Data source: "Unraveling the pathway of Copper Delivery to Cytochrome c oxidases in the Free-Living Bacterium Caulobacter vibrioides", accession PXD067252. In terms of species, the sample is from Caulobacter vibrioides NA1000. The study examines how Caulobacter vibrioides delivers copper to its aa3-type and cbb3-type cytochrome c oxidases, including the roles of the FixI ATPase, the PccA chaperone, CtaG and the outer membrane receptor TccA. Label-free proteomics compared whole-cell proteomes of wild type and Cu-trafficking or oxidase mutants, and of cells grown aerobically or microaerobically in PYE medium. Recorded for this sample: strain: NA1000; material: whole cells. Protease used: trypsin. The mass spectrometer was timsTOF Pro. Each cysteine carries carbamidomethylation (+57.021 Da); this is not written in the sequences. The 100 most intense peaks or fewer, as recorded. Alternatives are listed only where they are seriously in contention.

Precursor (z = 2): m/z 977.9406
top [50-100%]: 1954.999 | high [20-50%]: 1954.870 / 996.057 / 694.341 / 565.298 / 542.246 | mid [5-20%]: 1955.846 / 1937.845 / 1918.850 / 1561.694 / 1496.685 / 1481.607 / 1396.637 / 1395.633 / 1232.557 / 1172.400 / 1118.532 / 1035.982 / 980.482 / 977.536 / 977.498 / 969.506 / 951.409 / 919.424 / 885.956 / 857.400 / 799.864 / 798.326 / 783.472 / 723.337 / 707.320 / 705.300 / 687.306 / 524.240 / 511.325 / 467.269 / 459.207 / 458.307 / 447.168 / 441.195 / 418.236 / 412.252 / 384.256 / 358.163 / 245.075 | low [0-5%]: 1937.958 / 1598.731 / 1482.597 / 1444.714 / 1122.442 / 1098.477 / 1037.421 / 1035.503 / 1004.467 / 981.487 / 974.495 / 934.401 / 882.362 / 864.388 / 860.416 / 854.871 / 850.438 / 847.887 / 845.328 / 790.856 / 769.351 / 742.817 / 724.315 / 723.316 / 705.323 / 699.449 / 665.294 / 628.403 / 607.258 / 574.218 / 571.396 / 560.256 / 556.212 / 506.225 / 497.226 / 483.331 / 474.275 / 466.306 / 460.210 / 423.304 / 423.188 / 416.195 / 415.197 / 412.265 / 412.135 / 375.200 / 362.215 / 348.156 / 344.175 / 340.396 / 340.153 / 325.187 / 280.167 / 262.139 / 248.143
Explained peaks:
b2	245.075
y2	262.139
b3-H2O	340.153
y3-NH3	344.175
b3	358.163
y4	418.236
b4-H2O	441.195
b4	459.207
b4 iso1	460.210
b5-H2O	542.246
b5	560.256
y5	565.298
y6	694.341
b6-H2O	705.300
b6	723.316
y13-NH3++	790.856
y7	857.400
b8	951.409
y8	1004.467
b9	1098.477
y9	1118.532
y10	1232.557
y11	1395.633
y11 iso1	1396.637
y12	1496.685
precursor	1954.870
Hits:
#1 EDITTYNNFYEFGVDK (prob. 99%)
Formula: C89H123N19O31 | Calculated monoisotopic mass: 1953.8632 Da | Mass error: +1.7 ppm | Share of listed intensity explained: 39% | Source protein: Protein-methionine-sulfoxide reductase catalytic subunit MsrP (msrP, Q9A4T2) | Location: 63-78 | Observed mass: 1953.867 Da
Looks chimeric with: ALAGVVGDNDDQTAGIAIVR (2+), giving y4 458.307, b6 511.325, y5 571.396, y7 699.449